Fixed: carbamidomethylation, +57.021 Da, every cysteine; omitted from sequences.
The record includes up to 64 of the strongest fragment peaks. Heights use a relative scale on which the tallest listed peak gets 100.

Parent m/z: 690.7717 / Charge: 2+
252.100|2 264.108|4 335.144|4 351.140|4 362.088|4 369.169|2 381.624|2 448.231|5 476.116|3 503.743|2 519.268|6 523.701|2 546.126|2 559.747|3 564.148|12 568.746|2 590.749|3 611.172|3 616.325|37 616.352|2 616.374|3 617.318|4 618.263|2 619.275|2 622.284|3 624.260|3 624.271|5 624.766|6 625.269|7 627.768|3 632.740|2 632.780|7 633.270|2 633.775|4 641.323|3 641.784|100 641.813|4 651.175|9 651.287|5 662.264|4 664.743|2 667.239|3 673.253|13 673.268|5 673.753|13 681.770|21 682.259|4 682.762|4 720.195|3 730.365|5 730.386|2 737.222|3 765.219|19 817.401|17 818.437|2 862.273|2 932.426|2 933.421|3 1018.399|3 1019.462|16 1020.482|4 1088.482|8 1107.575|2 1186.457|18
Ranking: {"GHS[Phospho]SDSNPAICR": "confident, 99%"}
PTMs: phosphorylation on S3; Formula: C50H82N19O23PS; Calculated mass: 1379.5289 Da; Precursor error: -0.1 ppm; Explained intensity: 69%; Backbone bonds with an ion: 10 of 11; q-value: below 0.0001; From protein: RRP12-like protein (RRP12, Q5JTH9); Residues: 21-32; Species: Homo sapiens; Residues the ladder does not order: C11-R12
Annotated peaks:
| m/z | ion |
|---|---|
| 264.108 | b3-H3PO4 |
| 335.144 | y2 |
| 351.140 | b4-H3PO4 |
| 362.088 | b3 |
| 448.231 | y3 |
| 519.268 | y4 |
| 523.701 | b10^2+ |
| 546.126 | b5-H2O |
| 564.148 | b5 |
| 616.325 | y5 |
| 641.784 | parent-H3PO4^2+ |
| 651.175 | b6 |
| 662.264 | y11^2+ |
| 667.239 | b7-H3PO4 |
| 681.770 | parent-H2O^2+ |
| 682.259 | parent-NH3^2+ |
| 682.762 | parent-NH3^2+ iso1 |
| 730.365 | y6 |
| 737.222 | a7 |
| 765.219 | b7 |
| 817.401 | y7 |
| 862.273 | b8 |
| 932.426 | y8 |
| 1019.462 | y9 |
| 1088.482 | y10-H3PO4 |
| 1186.457 | y10 |

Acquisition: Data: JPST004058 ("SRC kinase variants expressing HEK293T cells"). The origin of the sample is Homo sapiens. Conditions of this sample: strain: HEK293T; material: cell lysate; extract: TiO2 phosphopeptide enrichment. The protease here was trypsin.